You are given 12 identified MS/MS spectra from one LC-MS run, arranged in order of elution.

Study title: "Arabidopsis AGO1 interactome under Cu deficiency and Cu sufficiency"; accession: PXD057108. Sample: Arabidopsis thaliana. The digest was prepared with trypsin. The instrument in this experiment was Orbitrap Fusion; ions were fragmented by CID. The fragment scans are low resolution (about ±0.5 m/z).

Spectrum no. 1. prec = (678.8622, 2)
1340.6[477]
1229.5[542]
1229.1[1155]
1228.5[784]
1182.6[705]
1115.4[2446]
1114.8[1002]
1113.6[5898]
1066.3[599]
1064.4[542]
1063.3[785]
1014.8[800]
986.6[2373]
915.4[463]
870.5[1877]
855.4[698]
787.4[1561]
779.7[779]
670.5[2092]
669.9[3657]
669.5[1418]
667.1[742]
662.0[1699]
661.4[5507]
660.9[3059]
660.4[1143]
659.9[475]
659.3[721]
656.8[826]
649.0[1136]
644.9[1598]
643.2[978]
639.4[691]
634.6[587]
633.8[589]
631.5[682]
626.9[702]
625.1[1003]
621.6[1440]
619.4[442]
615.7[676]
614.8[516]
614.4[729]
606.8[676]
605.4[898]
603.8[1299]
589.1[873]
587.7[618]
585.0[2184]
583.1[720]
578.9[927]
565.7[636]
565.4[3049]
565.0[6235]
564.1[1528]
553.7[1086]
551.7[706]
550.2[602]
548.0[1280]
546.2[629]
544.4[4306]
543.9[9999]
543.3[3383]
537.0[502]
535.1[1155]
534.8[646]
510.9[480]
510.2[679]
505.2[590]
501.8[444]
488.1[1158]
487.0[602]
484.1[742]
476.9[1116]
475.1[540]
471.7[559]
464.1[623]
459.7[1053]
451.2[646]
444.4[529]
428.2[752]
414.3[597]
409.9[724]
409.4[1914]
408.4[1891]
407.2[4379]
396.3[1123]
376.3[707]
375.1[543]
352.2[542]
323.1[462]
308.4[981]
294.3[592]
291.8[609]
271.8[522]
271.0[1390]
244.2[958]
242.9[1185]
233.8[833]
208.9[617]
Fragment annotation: y2 at 244.2, a4 at 414.3, precursor-H2O++ at 669.9, y8 at 787.4, b8 at 870.5, y9 at 915.4, y10 at 986.6, b11 at 1113.6, y11 at 1115.4, y12 at 1228.5
Interpretation: KIEAQGQDSGVPK
Chance of being right: 0.99

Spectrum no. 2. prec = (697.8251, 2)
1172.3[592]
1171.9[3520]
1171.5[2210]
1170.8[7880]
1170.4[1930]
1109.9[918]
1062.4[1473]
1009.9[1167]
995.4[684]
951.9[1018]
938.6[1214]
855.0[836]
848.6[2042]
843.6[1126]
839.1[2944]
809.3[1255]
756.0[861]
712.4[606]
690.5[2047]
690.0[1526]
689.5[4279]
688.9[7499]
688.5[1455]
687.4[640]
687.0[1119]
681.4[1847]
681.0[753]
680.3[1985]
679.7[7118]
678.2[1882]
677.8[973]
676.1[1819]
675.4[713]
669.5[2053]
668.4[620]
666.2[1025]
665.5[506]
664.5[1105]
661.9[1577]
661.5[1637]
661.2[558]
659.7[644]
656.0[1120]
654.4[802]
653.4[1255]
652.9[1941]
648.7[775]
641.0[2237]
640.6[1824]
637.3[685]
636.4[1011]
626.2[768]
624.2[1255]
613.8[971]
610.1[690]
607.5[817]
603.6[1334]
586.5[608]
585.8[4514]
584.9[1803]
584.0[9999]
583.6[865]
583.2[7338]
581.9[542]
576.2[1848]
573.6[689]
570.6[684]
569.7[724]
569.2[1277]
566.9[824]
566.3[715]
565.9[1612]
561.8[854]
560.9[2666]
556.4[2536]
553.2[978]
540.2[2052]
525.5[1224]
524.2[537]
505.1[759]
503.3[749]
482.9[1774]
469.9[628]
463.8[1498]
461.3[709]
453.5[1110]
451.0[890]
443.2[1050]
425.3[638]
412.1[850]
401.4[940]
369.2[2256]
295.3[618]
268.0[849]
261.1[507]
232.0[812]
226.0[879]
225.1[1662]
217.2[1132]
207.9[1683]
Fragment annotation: b2 at 225.1, b4 at 451.0, a5 at 524.2, y4 at 540.2, y10++ at 585.8, y5-NH3 at 624.2, y5 at 641.0, precursor-H2O++ at 688.9, y6 at 712.4, y10 at 1170.8
Interpretation: SHPETMATTTYR
Chance of being right: 0.99

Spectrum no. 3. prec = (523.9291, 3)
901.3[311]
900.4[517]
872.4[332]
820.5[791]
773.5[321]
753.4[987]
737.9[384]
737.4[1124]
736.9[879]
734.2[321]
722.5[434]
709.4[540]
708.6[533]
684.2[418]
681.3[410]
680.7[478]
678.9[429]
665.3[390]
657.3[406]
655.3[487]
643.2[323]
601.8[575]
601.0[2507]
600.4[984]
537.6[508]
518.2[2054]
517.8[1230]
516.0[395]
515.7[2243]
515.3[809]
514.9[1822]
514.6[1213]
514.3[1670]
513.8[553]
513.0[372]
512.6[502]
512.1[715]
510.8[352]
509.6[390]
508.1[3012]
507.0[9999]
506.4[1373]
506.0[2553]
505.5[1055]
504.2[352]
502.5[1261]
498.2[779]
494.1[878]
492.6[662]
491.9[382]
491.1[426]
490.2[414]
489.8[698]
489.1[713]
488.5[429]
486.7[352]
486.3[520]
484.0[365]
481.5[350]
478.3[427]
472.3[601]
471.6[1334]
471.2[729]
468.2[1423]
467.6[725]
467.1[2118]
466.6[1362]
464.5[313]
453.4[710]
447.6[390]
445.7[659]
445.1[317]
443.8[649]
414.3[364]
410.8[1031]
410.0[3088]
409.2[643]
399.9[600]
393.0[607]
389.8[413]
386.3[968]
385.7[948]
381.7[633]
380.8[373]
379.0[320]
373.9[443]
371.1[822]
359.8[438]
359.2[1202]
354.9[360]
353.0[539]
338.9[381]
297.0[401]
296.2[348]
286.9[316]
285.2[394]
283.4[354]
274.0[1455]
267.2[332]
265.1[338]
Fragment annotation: b4 at 371.1, precursor-H2O+++ at 518.2, y10++ at 600.4, y5 at 657.3, b7 at 684.2, y13++ at 736.9
Interpretation: PGSEPSETQWPAKR
Chance of being right: 0.90

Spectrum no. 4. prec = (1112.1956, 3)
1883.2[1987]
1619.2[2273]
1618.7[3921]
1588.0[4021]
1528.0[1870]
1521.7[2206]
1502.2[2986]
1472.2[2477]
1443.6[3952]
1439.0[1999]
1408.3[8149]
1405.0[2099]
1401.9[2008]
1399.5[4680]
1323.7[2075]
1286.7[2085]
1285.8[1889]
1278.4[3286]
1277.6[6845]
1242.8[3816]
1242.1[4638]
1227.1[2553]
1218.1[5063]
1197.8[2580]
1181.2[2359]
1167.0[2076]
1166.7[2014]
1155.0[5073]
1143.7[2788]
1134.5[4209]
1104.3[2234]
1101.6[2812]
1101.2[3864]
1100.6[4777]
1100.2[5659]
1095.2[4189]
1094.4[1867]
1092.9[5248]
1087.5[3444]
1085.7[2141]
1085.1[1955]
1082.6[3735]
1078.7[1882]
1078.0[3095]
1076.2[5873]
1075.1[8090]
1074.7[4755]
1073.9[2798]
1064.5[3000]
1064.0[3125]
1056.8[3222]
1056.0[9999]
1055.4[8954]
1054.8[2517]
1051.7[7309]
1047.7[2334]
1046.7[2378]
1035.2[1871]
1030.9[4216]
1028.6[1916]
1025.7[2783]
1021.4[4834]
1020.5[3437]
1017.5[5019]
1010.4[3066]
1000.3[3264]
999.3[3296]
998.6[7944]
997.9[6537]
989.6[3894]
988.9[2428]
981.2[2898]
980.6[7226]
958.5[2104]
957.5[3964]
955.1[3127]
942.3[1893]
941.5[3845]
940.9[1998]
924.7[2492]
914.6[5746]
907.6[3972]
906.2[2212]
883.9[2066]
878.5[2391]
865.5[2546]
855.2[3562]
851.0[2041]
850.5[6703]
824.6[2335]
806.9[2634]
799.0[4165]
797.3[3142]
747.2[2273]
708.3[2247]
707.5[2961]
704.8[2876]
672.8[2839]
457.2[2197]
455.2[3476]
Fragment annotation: y25+++ at 824.6, b16++ or y10 at 907.6, y20++ at 957.5, y29+++ at 981.2, y21++ or b18++ at 1021.4, y12 at 1051.7, y22++ at 1078.0, b19++ at 1085.7, y23++ at 1143.7, y25-H2O++ at 1227.1, y26++ at 1286.7, y16 at 1521.7, y17 at 1618.7
Interpretation: QHQQQLTGQMLQSHAPNNQNGSASTGSSAAQK
Chance of being right: 0.90

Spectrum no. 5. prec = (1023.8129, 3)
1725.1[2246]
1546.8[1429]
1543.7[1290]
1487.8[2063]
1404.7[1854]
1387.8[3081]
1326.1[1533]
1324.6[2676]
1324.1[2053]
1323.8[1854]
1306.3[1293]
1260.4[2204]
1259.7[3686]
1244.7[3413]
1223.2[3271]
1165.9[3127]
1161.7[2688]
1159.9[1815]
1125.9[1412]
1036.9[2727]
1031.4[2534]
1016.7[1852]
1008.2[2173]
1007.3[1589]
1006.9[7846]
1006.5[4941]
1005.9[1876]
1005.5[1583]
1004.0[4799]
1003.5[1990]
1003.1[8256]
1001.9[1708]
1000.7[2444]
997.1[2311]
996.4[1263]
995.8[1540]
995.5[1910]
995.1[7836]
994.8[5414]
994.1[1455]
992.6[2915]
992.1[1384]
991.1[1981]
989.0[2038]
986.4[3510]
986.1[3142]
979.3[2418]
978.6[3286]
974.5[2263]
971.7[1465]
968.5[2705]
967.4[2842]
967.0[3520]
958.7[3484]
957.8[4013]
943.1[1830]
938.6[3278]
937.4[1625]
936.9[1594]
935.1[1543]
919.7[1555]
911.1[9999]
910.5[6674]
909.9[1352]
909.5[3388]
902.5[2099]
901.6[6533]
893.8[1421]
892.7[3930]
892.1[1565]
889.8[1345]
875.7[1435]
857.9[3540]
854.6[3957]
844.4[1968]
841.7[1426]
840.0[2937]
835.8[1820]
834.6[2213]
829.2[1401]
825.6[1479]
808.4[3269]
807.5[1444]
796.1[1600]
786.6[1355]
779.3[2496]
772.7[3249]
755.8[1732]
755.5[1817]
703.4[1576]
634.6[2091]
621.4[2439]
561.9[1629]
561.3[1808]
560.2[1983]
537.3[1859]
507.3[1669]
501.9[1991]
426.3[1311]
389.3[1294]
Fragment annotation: y4 at 560.2, y15++ at 772.7, y6 at 786.6, y16++ at 829.2, y25+++ at 840.0, b19++ or y18-H2O++ at 892.1, y28+++ at 936.9, y21++ at 1036.9, y28++ at 1404.7, y15 at 1543.7
Interpretation: M(ox)NYGASLEDGKSGSIGGAATANNTPEEQRK
Chance of being right: 0.90

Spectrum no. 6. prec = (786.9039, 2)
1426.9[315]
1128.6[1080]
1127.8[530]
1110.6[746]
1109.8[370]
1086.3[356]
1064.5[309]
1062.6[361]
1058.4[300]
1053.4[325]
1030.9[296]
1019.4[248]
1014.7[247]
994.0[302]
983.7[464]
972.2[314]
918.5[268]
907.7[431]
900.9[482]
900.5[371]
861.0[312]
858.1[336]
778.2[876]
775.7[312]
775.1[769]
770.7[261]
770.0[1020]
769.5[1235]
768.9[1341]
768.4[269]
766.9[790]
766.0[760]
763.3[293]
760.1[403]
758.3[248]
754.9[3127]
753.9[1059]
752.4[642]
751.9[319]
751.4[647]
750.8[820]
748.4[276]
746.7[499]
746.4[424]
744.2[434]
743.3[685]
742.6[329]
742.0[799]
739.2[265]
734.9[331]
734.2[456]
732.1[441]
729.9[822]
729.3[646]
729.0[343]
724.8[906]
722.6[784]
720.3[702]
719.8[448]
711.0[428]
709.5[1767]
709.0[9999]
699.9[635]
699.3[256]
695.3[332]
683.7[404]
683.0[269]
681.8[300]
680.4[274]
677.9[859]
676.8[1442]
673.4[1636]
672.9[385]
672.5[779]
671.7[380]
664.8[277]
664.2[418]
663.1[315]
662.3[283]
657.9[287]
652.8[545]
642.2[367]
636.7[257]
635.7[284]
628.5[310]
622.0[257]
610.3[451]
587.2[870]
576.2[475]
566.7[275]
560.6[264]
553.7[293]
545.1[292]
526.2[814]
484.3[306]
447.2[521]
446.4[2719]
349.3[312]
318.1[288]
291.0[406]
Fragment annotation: y3 at 349.3, y4 at 446.4, y6 at 673.4, y12++ at 709.0, y7-H2O at 768.4, y7-NH3 or b7-H2O at 769.5, precursor-H2O++ at 778.2, b8 at 900.5, y9 at 1062.6, b10-NH3 at 1110.6
Interpretation: GVPEQM(ox)EIKVPSDK
Chance of being right: 0.99

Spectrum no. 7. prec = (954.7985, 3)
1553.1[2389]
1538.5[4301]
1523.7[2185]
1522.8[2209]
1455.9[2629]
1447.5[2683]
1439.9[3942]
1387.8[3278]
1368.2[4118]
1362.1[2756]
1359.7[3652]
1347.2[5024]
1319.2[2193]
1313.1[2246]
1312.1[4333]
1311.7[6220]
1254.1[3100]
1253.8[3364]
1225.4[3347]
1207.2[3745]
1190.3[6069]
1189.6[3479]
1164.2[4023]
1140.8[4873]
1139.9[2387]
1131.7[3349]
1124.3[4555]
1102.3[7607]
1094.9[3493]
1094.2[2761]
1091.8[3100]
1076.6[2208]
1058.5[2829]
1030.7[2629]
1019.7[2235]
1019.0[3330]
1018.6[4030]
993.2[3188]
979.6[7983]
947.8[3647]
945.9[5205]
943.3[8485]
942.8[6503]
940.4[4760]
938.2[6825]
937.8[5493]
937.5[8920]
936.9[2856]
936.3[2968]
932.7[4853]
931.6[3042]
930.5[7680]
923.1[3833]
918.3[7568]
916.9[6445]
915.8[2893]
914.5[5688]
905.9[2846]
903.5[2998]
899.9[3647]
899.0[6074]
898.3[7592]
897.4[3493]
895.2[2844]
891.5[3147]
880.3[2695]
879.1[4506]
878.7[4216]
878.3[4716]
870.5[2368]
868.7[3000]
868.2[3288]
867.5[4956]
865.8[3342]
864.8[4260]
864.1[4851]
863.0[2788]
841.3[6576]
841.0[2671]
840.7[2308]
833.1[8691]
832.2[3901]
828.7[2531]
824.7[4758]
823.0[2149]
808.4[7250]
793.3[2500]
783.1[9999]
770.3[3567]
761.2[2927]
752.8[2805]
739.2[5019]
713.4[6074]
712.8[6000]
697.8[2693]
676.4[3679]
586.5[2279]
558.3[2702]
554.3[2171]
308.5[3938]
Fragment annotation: y10++ at 554.3, y6 at 676.4, y13++ at 712.8, y14++ at 770.3, y22+++ at 793.3, y8 at 878.3, b17++ at 942.8, y9 at 979.6, b18++ at 993.2, y19++ at 1018.6, b20++ at 1094.2, y21++ at 1139.9, y23++ at 1253.8, b13 at 1439.9, y14 at 1538.5
Interpretation: KLDEVELNGNIVDDSNQTSDSSQAKR
Chance of being right: 0.90

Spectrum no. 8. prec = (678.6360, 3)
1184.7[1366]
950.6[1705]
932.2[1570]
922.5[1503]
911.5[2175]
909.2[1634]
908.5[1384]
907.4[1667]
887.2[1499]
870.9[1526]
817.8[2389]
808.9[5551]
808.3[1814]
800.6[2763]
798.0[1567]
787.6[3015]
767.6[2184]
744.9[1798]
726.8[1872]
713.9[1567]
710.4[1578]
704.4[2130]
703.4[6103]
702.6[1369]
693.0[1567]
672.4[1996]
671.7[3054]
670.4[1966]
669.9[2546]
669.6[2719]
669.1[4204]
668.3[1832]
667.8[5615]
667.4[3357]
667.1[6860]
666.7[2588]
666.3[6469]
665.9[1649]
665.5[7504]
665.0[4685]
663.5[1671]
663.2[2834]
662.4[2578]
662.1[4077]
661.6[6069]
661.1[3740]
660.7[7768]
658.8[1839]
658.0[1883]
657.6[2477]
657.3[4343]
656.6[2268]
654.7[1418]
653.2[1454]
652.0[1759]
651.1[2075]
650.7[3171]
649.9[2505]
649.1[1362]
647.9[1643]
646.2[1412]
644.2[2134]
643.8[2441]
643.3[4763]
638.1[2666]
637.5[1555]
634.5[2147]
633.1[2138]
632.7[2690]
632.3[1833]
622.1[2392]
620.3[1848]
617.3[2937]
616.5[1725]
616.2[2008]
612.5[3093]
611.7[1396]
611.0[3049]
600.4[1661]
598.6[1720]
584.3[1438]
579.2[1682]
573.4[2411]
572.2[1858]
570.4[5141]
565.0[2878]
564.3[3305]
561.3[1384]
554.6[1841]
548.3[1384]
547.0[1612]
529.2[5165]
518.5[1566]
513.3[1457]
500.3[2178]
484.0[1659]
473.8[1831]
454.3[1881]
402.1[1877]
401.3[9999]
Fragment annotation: y3 at 401.3, y3 isotope at 402.1, b9++ at 500.3, y10++ at 518.5, y4 at 529.2, b11++ at 564.3, y5 at 616.2, b13-H2O++ at 657.3, y13++ at 662.1, y6 at 703.4, y6 isotope at 704.4, y8 at 907.4
Interpretation: FDSFNTSEAGAGFSSQPER
Chance of being right: 0.90

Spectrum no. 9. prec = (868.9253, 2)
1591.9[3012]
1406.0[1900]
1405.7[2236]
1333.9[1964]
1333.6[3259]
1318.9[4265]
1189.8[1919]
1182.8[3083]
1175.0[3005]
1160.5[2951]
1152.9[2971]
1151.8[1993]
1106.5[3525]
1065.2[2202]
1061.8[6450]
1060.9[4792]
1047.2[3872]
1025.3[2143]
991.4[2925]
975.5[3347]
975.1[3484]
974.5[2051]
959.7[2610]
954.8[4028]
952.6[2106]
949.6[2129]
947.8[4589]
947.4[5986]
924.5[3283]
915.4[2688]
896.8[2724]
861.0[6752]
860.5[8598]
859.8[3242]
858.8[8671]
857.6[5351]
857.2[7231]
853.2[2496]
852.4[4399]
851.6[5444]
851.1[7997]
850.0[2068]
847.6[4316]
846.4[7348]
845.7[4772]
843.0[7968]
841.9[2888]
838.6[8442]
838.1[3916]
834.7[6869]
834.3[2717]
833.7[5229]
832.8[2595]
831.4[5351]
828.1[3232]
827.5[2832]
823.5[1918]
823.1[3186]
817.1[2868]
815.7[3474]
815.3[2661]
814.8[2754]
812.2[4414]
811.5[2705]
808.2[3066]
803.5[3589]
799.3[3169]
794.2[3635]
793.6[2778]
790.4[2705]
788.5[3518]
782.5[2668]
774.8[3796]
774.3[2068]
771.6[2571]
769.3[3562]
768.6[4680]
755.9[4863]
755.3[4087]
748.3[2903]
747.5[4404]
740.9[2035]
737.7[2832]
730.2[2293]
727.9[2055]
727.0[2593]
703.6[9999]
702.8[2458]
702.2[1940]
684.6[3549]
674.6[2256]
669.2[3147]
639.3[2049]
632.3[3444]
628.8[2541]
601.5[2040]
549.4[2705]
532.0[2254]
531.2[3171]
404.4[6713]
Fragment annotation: y4 at 404.4, y10++ or b5-H2O at 531.2, b5 at 549.4, y6 at 632.3, y7 at 747.5, y14++ at 768.6, b7 at 790.4, y15++ at 812.2, y9 at 947.4, y10 at 1060.9, b12 at 1333.6
Interpretation: NSMSEKLAEDIDSAVK
Chance of being right: 0.99

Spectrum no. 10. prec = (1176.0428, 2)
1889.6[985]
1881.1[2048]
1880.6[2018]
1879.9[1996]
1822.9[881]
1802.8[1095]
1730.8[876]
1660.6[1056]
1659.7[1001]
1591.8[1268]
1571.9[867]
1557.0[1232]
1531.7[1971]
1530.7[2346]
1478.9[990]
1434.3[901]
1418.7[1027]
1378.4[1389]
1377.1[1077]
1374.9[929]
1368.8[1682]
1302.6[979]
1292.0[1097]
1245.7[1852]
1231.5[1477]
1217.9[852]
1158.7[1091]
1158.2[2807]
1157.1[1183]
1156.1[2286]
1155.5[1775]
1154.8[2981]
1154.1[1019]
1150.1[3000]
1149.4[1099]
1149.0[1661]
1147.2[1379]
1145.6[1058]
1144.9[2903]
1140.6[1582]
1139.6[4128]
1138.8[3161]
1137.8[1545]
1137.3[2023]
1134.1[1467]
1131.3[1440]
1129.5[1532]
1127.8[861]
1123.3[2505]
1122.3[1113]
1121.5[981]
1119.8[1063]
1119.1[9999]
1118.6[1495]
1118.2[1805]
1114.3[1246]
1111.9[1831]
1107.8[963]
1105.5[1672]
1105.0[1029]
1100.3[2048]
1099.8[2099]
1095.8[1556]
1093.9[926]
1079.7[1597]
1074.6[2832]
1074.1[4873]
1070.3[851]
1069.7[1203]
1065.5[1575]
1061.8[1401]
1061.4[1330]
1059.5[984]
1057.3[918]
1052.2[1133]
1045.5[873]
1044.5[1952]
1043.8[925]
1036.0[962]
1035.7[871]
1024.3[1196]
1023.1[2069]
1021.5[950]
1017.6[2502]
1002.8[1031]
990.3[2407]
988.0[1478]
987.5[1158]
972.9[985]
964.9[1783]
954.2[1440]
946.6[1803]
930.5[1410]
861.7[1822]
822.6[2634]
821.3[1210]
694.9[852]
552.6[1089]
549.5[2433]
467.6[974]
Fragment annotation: y5 at 549.5, b8 at 821.3, y8 at 930.5, y9 at 1017.6, a11 at 1021.5, y22++ at 1074.1, b13-H2O at 1145.6, y12 at 1245.7, y13 at 1302.6, y16 at 1530.7, y16 isotope at 1531.7, y17 at 1659.7, y17 isotope at 1660.6, b19 at 1802.8, y18 at 1822.9, y19 at 1879.9
Interpretation: FGPAVGYEGGNGGGNSSFFSSVTR
Chance of being right: 0.90

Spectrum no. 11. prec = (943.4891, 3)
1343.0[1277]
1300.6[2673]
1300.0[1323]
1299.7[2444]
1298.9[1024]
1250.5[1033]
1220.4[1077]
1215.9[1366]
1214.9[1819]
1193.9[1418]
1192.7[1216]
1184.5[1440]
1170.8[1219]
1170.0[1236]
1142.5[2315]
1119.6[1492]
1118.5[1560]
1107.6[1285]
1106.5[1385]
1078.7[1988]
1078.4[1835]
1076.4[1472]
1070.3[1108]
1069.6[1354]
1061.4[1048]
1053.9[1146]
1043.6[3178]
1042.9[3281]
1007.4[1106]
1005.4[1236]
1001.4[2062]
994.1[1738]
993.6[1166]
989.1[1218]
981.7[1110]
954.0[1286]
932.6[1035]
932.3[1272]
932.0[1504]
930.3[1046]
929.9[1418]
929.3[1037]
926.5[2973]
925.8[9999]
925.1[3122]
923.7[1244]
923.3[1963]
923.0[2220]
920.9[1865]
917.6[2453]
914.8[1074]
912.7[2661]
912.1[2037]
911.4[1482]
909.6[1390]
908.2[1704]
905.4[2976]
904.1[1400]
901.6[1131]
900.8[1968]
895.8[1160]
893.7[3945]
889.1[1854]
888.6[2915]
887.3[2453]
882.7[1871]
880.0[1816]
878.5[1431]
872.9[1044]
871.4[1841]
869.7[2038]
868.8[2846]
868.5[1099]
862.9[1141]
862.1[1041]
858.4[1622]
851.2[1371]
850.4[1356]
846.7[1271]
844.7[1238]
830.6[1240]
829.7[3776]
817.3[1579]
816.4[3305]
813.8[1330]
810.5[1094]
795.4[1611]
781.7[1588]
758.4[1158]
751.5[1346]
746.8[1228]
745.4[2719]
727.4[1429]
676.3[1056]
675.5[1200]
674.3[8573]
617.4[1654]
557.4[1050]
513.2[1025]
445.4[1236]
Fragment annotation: y5 at 445.4, y7 at 617.4, y8 at 674.3, y8 isotope at 675.5, y9 at 745.4, b15++ at 751.5, b8 at 816.4, b8 isotope at 817.3, b18++ at 880.0, b21++ at 1042.9, b23++ at 1106.5, b25++ at 1192.7
Interpretation: LTNGATEEPVAEMGTSGIILVAGATGGVGR
Chance of being right: 0.90

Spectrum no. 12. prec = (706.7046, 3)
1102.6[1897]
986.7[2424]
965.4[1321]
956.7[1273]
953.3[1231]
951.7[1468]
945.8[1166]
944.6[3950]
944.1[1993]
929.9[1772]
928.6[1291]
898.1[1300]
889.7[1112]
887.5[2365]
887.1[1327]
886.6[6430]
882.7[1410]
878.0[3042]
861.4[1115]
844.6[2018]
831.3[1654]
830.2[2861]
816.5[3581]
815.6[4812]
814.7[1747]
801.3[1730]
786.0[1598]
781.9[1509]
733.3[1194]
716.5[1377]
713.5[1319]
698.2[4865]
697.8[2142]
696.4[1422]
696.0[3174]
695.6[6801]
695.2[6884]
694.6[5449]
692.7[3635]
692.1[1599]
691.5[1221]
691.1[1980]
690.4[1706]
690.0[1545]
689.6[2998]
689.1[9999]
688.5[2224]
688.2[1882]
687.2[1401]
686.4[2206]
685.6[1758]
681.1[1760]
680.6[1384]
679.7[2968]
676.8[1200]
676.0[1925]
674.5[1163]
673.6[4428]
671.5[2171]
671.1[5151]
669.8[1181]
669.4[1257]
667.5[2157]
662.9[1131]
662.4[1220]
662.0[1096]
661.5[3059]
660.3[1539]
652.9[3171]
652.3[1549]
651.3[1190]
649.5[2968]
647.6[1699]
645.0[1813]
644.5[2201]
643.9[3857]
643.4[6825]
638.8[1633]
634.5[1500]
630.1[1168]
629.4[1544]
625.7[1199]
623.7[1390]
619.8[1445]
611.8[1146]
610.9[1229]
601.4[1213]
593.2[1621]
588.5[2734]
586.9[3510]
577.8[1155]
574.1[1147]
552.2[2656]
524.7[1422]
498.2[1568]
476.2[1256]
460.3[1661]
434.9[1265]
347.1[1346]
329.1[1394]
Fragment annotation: y4 at 460.3, y10++ or b11++ at 552.2, b12-H2O++ at 586.9, y5 at 588.5, b13++ or y12++ at 652.3, y6 at 716.5, y7 at 815.6, b16++ at 830.2, b17++ at 886.6, y8 at 928.6, b19++ or y19-H2O++ at 986.7
Interpretation: QSDPSSLTSLSSIVQQLEAK
Chance of being right: 0.90